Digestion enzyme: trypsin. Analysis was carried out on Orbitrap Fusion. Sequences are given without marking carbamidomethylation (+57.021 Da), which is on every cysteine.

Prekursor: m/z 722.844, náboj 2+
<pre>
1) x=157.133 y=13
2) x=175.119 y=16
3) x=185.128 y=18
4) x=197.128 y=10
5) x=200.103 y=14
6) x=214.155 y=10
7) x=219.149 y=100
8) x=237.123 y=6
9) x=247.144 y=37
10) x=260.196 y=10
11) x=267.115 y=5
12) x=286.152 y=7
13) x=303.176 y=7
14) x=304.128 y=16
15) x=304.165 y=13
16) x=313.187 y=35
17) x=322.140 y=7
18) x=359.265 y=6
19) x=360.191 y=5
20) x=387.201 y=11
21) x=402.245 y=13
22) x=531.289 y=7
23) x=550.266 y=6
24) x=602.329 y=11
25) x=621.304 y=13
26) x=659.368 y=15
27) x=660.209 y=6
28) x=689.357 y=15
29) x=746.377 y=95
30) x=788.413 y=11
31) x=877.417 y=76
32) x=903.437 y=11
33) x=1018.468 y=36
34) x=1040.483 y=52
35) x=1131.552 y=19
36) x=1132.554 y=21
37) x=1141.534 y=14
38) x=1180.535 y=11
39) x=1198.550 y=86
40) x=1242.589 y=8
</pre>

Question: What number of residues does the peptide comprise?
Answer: It has 13 residues.

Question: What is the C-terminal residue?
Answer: Arginine, symbol R.

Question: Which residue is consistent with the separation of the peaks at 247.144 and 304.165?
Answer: Gap: 57.021 | Match: glycine (G) | Residue mass: 57.021

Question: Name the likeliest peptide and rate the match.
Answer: {"FVGTYMGSAEVQR": 0.90}

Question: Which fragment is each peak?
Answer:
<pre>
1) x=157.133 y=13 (none)
2) x=175.119 y=16 (y1)
3) x=185.128 y=18 (none)
4) x=197.128 y=10 (none)
5) x=200.103 y=14 (none)
6) x=214.155 y=10 (none)
7) x=219.149 y=100 (a2)
8) x=237.123 y=6 (none)
9) x=247.144 y=37 (b2)
10) x=260.196 y=10 (none)
11) x=267.115 y=5 (none)
12) x=286.152 y=7 (b3-H2O)
13) x=303.176 y=7 (y2)
14) x=304.128 y=16 (internal-GTY-H2O)
15) x=304.165 y=13 (b3)
16) x=313.187 y=35 (none)
17) x=322.140 y=7 (internal-GTY)
18) x=359.265 y=6 (none)
19) x=360.191 y=5 (none)
20) x=387.201 y=11 (b4-H2O)
21) x=402.245 y=13 (y3)
22) x=531.289 y=7 (y4)
23) x=550.266 y=6 (b5-H2O)
24) x=602.329 y=11 (y5)
25) x=621.304 y=13 (none)
26) x=659.368 y=15 (none)
27) x=660.209 y=6 (none)
28) x=689.357 y=15 (y6)
29) x=746.377 y=95 (y7)
30) x=788.413 y=11 (none)
31) x=877.417 y=76 (y8)
32) x=903.437 y=11 (none)
33) x=1018.468 y=36 (none)
34) x=1040.483 y=52 (y9)
35) x=1131.552 y=19 (none)
36) x=1132.554 y=21 (none)
37) x=1141.534 y=14 (y10)
38) x=1180.535 y=11 (y11-H2O)
39) x=1198.550 y=86 (y11)
40) x=1242.589 y=8 (none)
</pre>
Probable co-eluting peptide: IAQIDDEGNEVLK, 2+, precursor 722.37. Ions: b2 185.128, y2 260.196, b3 313.187, y3 359.265, y6 659.368, y7 788.413, y8 903.437, y9 1018.468, y10 1131.552